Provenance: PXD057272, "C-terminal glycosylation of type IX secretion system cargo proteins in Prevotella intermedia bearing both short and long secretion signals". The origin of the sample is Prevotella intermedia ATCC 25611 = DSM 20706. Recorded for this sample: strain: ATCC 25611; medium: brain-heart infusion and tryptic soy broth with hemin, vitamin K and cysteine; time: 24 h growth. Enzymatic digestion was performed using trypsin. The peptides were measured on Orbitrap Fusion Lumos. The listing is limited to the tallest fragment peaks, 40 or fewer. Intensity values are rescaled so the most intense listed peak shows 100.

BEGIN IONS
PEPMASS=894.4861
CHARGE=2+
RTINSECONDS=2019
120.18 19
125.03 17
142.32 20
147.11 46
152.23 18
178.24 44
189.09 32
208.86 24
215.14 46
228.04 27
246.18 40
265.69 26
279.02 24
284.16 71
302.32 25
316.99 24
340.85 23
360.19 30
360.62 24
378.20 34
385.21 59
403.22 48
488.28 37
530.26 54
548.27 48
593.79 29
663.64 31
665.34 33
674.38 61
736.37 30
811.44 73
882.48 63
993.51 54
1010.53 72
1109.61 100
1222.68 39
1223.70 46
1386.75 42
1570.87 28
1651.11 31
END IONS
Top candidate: STITYLVQAHSVNGAVK
Confidence: 99%
Modified residues: none; Elemental formula: C79H130N22O25; Calculated mass: 1786.9577 Da; Precursor mass error: -0.1 ppm; Matched intensity: 62%; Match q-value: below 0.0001; Measured neutral mass: 1786.958 Da; Order taken from the database: S1-T2, I3-T4, S11-V12, N13-G14
Peak identities: 147.11 is y1 | 189.09 is b2 | 215.14 is internal TI | 246.18 is y2 | 284.16 is b3-H2O | 360.19 is internal ITY-H2O | 378.20 is internal ITY | 385.21 is b4-H2O | 403.22 is b4 | 488.28 is y5 | 548.27 is b5-H2O | 674.38 is y7 | 736.37 is b14++ | 811.44 is y8 | 882.48 is y9 | 993.51 is y10-NH3 | 1010.53 is y10 | 1109.61 is y11 | 1222.68 is y12